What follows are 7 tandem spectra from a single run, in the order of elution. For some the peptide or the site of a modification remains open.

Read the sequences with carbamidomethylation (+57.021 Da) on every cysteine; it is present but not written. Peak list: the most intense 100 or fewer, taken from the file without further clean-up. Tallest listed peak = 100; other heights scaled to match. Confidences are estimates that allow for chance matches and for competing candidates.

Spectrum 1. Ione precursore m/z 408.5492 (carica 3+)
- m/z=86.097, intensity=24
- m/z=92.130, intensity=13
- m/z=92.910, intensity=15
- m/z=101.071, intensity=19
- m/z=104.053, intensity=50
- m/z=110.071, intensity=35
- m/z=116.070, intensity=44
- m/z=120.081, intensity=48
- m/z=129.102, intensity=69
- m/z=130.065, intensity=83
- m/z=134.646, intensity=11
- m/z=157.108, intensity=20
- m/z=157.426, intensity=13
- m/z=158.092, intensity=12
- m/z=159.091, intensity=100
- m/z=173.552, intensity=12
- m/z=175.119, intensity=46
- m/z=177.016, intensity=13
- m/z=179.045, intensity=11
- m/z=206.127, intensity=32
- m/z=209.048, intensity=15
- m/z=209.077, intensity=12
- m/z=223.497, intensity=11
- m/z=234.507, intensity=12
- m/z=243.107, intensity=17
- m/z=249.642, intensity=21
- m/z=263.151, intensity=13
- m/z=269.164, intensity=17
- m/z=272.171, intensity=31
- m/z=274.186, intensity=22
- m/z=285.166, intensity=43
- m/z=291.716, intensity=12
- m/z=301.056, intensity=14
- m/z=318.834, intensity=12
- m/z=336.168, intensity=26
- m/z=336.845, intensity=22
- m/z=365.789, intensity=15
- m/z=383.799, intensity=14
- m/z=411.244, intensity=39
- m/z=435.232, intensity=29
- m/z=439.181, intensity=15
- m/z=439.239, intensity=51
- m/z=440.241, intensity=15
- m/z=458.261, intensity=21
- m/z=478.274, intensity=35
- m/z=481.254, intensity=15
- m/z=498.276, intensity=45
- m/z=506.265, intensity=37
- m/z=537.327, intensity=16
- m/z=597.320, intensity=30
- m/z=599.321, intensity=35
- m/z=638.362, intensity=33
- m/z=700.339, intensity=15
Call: RQPGWTSHVR [near certain, 99%]
Backbone bonds with an ion: 7 of 9; Source protein: Uncharacterized protein (NITMOv2_2380, A0A0K2GCV9); Location: 53-62
Assignments: 101.07 Q immonium; 110.07 H immonium; 157.11 y1-H2O+; 158.09 y1-NH3+; 159.09 W immonium; 175.12 y1+; 206.13 y3++; 249.64 y4++; 274.19 y2+; 285.17 b2+; 411.24 y3+; 439.24 b4+; 440.24 b4+ isotope; 481.25 y4-NH3+; 498.28 y4+; 599.32 y5+

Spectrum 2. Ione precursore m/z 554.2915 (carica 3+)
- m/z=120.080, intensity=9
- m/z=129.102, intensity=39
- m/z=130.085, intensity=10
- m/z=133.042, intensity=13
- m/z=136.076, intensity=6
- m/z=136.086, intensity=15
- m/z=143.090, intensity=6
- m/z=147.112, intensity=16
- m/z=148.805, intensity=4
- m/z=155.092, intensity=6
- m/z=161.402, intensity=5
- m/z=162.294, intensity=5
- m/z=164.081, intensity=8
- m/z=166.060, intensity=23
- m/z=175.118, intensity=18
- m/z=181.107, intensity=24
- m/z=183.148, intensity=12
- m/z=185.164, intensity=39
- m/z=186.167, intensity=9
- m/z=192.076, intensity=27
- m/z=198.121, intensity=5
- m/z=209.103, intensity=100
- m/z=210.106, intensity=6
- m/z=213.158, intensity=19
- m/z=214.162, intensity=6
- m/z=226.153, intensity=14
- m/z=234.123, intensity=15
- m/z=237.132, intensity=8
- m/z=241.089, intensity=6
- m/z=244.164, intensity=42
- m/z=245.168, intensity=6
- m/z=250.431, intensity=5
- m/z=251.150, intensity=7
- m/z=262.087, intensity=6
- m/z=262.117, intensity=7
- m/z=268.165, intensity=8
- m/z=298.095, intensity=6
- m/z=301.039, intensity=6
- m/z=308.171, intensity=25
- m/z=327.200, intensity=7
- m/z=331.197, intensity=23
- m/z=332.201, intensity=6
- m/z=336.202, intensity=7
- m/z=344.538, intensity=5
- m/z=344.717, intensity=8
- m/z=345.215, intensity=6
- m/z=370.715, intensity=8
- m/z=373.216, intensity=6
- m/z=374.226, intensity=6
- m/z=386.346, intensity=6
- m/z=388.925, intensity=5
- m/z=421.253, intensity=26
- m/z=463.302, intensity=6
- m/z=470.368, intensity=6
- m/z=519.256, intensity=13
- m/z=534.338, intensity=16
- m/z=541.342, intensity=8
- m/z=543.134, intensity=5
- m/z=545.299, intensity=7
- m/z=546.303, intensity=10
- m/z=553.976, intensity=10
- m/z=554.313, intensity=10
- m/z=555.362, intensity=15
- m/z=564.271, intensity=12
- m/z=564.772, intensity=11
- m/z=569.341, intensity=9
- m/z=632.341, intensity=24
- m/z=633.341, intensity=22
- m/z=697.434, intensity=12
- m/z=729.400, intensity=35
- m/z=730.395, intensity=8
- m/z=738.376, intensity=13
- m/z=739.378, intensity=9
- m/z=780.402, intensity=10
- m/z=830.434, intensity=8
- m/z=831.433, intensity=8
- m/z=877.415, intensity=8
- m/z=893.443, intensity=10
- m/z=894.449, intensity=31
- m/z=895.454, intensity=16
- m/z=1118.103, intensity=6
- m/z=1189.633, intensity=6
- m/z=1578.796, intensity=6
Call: AHVLIHCTPIGMSPK [near certain, 99%]
Backbone bonds with an ion: 12 of 14; Source protein: Shikimate dehydrogenase (NADP(+)) (aroE, A0A0K2G7A2); Location: 196-210
Assignments: 129.10 y1-H2O+; 130.09 y1-NH3+; 133.04 C(cam) immonium; 147.11 y1+; 181.11 a2+; 185.16 internal-VL-CO; 186.17 internal-VL-CO isotope; 209.10 b2+; 210.11 b2+ isotope; 213.16 internal-VL; 214.16 internal-VL isotope; 226.15 y2-H2O+; 237.13 internal-HV; 244.16 y2+; 245.17 y2+ isotope; 251.15 internal-IH; 262.09 internal-CT; 268.17 internal-PIG; 298.10 internal-HC; 308.17 b3+; 327.20 b6-H2O++; 331.20 y3+; 332.20 y3+ isotope; 336.20 b6++; 421.25 b4+; 463.30 internal-HVLI; 519.26 y5+; 534.34 b5+; 564.27 y10++; 564.77 y10++ isotope; 632.34 y6+; 729.40 y7+; 830.43 y8+; 831.43 y8+ isotope

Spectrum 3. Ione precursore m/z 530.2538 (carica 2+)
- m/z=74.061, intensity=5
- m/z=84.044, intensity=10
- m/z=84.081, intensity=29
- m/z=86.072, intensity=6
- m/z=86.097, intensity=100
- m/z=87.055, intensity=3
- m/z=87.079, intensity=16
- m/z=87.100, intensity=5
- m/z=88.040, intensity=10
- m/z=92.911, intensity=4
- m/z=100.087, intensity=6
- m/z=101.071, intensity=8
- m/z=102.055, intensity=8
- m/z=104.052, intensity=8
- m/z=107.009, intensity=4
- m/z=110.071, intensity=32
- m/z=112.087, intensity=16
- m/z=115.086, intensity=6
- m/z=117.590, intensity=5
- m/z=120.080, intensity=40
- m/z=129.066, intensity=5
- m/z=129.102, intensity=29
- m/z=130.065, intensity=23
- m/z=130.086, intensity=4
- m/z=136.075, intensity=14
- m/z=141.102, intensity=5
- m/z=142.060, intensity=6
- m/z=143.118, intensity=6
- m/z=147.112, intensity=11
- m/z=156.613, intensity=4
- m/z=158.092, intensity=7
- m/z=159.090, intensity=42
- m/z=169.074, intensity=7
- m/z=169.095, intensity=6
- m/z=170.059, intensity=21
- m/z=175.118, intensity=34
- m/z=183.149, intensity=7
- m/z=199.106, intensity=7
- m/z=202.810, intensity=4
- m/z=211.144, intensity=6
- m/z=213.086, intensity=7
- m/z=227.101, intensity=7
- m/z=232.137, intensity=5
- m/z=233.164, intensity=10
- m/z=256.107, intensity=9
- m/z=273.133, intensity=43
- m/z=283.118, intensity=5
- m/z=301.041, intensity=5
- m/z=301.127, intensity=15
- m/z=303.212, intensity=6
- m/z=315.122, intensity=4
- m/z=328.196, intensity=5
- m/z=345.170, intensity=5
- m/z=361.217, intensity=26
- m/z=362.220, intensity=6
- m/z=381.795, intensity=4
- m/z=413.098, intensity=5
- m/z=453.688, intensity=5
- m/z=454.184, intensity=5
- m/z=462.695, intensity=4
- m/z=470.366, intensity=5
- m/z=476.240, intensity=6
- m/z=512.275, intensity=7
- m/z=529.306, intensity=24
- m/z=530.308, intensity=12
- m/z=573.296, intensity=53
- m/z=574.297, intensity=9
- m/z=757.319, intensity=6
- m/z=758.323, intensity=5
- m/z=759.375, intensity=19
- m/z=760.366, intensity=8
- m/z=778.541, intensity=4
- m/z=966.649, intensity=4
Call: NWWPDVSR [near certain, 99%]
Backbone bonds with an ion: 5 of 7; Source protein: Spore protein YkvP/CgeB glycosyl transferase-like domain-containing protein (NITMOv2_3517, A0A0K2GGE9); Location: 135-142
Assignments: 87.06 a1+; 88.04 D immonium; 112.09 R-NH3 immonium; 158.09 y1-NH3+; 159.09 W immonium; 175.12 y1+; 273.13 a2+; 283.12 b2-H2O+; 301.13 b2+; 361.22 y3+; 362.22 y3+ isotope; 476.24 y4+; 573.30 y5+; 574.30 y5+ isotope; 759.38 y6+

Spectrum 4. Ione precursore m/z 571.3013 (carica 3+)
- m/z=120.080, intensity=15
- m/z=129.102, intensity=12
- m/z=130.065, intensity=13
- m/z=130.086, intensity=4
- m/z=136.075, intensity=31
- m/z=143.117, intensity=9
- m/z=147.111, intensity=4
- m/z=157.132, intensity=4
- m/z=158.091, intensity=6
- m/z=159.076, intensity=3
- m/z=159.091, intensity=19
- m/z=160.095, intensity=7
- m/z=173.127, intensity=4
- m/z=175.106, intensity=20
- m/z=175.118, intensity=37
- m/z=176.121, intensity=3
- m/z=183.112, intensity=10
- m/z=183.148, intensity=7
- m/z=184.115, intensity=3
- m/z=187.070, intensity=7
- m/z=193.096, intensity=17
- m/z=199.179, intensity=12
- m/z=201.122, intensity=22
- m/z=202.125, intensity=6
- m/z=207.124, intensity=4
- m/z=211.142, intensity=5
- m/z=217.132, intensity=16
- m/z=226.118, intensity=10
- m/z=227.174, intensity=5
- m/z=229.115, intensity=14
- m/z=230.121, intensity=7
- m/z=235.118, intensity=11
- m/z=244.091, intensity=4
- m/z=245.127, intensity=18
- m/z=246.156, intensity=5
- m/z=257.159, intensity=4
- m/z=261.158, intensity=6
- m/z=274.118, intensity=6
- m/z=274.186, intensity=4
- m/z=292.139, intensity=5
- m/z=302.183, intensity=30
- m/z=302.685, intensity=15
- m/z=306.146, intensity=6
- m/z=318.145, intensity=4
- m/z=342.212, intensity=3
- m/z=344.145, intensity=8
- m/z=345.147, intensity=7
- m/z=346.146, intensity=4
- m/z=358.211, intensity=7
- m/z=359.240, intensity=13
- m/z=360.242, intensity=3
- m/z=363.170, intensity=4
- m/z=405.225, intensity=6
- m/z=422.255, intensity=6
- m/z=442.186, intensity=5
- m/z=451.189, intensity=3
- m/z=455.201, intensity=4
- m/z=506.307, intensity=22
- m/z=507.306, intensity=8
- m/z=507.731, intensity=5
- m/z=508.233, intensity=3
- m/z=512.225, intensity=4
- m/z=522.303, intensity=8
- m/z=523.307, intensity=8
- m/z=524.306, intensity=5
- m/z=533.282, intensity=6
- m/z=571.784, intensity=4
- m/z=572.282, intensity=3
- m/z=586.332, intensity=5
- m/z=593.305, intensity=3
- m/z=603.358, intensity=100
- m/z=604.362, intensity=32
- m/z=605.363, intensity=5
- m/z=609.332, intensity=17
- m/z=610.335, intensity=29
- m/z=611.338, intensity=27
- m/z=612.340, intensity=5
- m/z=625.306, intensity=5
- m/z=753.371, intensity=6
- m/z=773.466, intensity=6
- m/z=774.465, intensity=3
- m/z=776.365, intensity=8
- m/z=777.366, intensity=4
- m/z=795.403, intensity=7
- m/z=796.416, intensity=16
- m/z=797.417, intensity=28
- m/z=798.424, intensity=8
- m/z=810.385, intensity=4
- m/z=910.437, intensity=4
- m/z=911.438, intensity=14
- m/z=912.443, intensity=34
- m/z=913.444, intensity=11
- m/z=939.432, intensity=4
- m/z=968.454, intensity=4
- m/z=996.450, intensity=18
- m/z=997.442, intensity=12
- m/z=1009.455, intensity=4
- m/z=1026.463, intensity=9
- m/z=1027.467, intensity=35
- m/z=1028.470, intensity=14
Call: GYPHGLQGEGIPFLAR [near certain, 99%]
Backbone bonds with an ion: 13 of 15; Source protein: Putative Response regulator with HD domain (NITMOv2_1447, A0A0K2GAG8); Location: 293-308
Assignments: 120.08 F immonium; 136.08 Y immonium; 158.09 y1-NH3+; 175.12 y1+; 176.12 y1+ isotope; 193.10 a2+; 244.09 internal-GEG; 246.16 y2+; 292.14 internal-PHG; 302.18 y5++; 302.69 y5++ isotope; 318.15 b3+; 342.21 y3-NH3+; 358.21 internal-IPF; 359.24 y3+; 360.24 y3+ isotope; 405.23 internal-PHGL; 455.20 b4+; 506.31 y4+; 507.31 y4+ isotope; 512.23 b5+; 533.28 internal-PHGLQ; 586.33 y5-NH3+; 603.36 y5+; 604.36 y5+ isotope; 605.36 y5+ 2nd isotope; 625.31 b6+; 753.37 b7+; 773.47 y7+; 774.47 y7+ isotope; 810.39 b8+; 911.44 a9+; 939.43 b9+; 968.45 a10+; 996.45 b10+
Apparently also in the isolation window: IDDWSTFVR [z=2] - 274.19 y2+; 344.15 b3+; 522.30 y4+; 609.33 y5+; 910.44 y7+

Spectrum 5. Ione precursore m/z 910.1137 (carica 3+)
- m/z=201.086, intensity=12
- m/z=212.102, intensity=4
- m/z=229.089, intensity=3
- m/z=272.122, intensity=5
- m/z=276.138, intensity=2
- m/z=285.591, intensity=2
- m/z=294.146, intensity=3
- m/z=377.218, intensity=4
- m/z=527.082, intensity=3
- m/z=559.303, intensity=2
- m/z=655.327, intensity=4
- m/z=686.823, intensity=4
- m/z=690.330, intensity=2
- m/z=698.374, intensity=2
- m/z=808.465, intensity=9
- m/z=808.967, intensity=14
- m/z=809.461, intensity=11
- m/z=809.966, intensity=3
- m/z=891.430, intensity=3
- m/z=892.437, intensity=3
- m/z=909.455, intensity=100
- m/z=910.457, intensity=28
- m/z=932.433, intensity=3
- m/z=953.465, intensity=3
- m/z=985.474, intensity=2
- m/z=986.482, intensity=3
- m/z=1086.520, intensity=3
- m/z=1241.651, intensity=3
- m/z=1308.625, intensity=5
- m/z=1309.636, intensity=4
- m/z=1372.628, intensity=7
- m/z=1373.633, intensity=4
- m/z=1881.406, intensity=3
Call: AEASSISLALENVAPPRPMTHDFM[Oxidation]K [toss-up, 50%]; AEASSISLALENVAPPRPM[Oxidation]THDFMK [long shot, 10%]; another sequence or form [toss-up, 40%]
Too few site-determining ions to place the modification firmly.
Assignments (top candidate): 201.09 b2+; 272.12 b3+; 276.14 y2-H2O+; 294.15 y2+; 377.22 y3-CH4SO+; 686.82 y11++; 985.47 y17++; 1372.63 y11+; 1373.63 y11+ isotope

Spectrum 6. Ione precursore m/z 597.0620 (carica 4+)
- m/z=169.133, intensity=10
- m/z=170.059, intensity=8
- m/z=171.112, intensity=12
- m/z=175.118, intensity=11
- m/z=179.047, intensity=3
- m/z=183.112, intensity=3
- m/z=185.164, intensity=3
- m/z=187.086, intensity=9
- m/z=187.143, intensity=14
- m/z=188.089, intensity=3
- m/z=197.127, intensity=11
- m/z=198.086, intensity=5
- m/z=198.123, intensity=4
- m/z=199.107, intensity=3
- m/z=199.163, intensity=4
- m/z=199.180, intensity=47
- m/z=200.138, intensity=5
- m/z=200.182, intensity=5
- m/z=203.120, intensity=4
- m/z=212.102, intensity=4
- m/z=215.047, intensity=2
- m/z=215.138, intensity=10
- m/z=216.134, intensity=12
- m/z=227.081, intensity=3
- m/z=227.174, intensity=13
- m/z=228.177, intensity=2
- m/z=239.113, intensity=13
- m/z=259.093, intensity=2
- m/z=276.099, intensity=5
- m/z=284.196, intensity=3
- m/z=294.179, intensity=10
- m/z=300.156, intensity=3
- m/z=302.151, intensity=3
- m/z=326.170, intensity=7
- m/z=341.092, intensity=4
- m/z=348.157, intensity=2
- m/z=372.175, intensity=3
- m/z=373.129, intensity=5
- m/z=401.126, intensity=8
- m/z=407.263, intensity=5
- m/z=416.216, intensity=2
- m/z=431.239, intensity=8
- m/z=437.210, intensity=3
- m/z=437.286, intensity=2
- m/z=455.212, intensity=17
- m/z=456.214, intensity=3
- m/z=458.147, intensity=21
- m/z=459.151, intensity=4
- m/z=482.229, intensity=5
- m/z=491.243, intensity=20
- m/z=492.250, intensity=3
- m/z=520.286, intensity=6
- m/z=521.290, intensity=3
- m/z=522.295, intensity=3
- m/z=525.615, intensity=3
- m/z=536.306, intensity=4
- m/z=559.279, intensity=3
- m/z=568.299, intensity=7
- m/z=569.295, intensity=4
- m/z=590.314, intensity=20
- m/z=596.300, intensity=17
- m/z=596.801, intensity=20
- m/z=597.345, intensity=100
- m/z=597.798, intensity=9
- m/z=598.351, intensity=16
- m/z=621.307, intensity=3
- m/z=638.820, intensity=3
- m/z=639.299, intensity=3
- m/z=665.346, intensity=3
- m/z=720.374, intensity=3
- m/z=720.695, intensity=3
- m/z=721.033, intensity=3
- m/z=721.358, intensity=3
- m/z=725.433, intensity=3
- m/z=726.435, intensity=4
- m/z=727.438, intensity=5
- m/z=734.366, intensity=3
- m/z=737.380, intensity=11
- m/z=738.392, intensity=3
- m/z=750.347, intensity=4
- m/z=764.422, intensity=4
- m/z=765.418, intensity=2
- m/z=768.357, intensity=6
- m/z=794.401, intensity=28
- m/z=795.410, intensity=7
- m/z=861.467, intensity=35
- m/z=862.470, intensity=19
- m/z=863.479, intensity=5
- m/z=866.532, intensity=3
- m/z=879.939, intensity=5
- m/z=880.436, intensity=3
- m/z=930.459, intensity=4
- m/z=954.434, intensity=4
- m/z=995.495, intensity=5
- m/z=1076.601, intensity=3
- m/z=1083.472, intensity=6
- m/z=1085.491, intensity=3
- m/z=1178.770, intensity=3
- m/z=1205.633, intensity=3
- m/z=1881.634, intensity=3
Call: ILGLETHTEWESKPVEEIFK [near certain, 99%]
Backbone bonds with an ion: 12 of 19; Source protein: Uncharacterized protein (NITMOv2_4502, A0A0K2GIW1); Location: 311-330
Assignments: 199.18 a2+; 200.18 a2+ isotope; 227.17 b2+; 228.18 b2+ isotope; 284.20 b3+; 294.18 y2+; 300.16 internal-GLE; 326.17 internal-PVE; 372.18 internal-EEI; 407.26 y3+; 431.24 y7++; 455.21 internal-PVEE; 456.21 internal-PVEE isotope; 536.31 y4+; 568.30 internal-PVEEI; 665.35 y5+; 764.42 b7+; 861.47 y7+; 862.47 y7+ isotope; 863.48 y7+ 2nd isotope; 879.94 y14++; 880.44 y14++ isotope; 930.46 y15++; 1076.60 y9+; 1205.63 y10+

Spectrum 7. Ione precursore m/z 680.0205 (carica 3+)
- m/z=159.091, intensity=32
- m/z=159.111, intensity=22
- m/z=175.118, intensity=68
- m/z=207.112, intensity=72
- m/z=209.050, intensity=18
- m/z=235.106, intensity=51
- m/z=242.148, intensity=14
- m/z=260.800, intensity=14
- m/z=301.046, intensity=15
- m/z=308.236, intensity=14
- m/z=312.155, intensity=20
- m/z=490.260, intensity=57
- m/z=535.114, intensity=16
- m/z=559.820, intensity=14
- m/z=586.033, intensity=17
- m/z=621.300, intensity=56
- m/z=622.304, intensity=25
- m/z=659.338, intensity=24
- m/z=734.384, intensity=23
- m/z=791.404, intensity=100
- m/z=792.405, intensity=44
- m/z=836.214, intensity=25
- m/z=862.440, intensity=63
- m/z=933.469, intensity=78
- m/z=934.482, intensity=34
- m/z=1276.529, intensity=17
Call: AYIETVVDTIAAGLMSIDR [very likely, 90%]
Backbone bonds with an ion: 8 of 18; Source protein: histidine kinase (NITMOv2_1112, A0A0K2G9B4); Location: 430-448
Assignments: 175.12 y1+; 207.11 a2+; 235.11 b2+; 242.15 internal-AGL; 490.26 y4+; 621.30 y5+; 622.30 y5+ isotope; 659.34 b6-H2O+; 734.38 y6+; 791.40 y7+; 792.41 y7+ isotope; 862.44 y8+; 933.47 y9+

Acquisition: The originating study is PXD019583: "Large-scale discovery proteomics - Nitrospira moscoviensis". Species: Nitrospira moscoviensis. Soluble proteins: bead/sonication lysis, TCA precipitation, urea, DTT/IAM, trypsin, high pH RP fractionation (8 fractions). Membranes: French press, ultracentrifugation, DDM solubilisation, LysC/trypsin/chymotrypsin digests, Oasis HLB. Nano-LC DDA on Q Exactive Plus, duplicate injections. Sample conditions: run type: fraction series; strain: M-1; genome: NZ_CP011801.1; material: cells; medium: NOB mineral salts medium with nitrite; setting: membrane bioreactor, steady state; extract: soluble protein fraction, high pH reversed-phase fractionated; fraction: high pH fraction 6. The peptides result from digestion with trypsin.